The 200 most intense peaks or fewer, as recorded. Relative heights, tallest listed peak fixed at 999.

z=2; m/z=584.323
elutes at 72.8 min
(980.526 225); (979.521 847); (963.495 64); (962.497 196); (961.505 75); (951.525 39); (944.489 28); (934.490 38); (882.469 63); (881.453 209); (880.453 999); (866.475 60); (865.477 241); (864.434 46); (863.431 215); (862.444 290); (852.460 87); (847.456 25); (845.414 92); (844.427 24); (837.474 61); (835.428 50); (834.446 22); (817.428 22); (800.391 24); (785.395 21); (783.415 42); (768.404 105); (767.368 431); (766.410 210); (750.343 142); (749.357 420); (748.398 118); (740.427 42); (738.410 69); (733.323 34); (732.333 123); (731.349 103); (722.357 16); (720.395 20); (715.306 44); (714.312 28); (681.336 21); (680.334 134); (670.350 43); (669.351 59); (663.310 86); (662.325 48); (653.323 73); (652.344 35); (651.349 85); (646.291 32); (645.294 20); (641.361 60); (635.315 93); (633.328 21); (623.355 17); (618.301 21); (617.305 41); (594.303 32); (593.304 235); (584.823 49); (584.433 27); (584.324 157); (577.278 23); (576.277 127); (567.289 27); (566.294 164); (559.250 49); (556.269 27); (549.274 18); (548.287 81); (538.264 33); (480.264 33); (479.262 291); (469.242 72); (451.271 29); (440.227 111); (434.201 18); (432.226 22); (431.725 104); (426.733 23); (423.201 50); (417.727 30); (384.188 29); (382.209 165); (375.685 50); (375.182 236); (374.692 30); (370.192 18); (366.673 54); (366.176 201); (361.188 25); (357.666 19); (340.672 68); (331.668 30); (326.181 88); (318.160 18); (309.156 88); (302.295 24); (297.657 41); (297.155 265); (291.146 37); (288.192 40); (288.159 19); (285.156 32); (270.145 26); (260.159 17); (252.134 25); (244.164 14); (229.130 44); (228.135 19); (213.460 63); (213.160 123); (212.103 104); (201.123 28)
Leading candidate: NPPGGK(ac)SSLVLG 0.98
Modifications: acetylation on K6 | Elemental formula: C51H86N14O17 | Calculated mass: 1166.6295 Da | Bond coverage: 9 of 11 | Organism: Homo sapiens | Residues the ladder does not order: N1-P2, L11-G12
What each peak is:
288.19 → y3
212.10 → b2
309.16 → b3
366.18 → b4
423.20 → b5
593.30 → b6
297.16 → b6(2+)
680.33 → b7
340.67 → b7(2+)
767.37 → b8
384.19 → b8(2+)
880.45 → b9
979.52 → b10
291.15 → b3-H2O
576.28 → b6-NH3
662.33 → b7-H2O
663.31 → b7-NH3
331.67 → b7-H2O(2+)
749.36 → b8-H2O
750.34 → b8-NH3
375.18 → b8-H2O(2+)
862.44 → b9-H2O
863.43 → b9-NH3
431.73 → b9-H2O(2+)
961.51 → b10-H2O
962.50 → b10-NH3
652.34 → a7
852.46 → a9
951.53 → a10
584.32 → parent(2+)
201.12 → int(SL)
213.16 → int(LV)
228.14 → int(GK(ac))
252.13 → int(PPG)
285.16 → int(GGK(ac))
382.21 → int(PGGK(ac))
469.24 → int(PGGK(ac)S)
479.26 → int(PPGGK(ac))
556.27 → int(PGGK(ac)SS)
566.29 → int(PPGGK(ac)S)
297.66 → b6(2+) M+1
375.69 → b8-H2O(2+) M+1
432.23 → b9-H2O(2+) M+1
480.26 → int(PPGGK(ac)) M+1
577.28 → b6-NH3 M+1
584.82 → parent(2+) M+1
594.30 → b6 M+1
681.34 → b7 M+1
864.43 → b9-NH3 M+1
881.45 → b9 M+1
963.50 → b10-NH3 M+1
980.53 → b10 M+1

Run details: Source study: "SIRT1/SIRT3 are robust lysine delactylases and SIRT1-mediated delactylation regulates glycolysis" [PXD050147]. Sampled organism(s): Homo sapiens. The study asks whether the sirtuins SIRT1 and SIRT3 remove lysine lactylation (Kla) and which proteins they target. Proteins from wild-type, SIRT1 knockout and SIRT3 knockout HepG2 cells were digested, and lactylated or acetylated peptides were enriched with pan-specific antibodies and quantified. HepG2 cell lysates were digested in solution with trypsin. Peptides were enriched with pan anti-Kla or pan anti-Kac antibody beads in NETN buffer, eluted with 0.1% TFA, and analysed label-free on a Q Exactive HF. Sample details: strain: HepG2; material: cells; health: hepatoblastoma; genotype: wild type; extract: lysine acetylation peptide enrichment (pan anti-Kac). The digest was prepared with trypsin. Fragmentation by HCD; spectra measured on Q Exactive HF.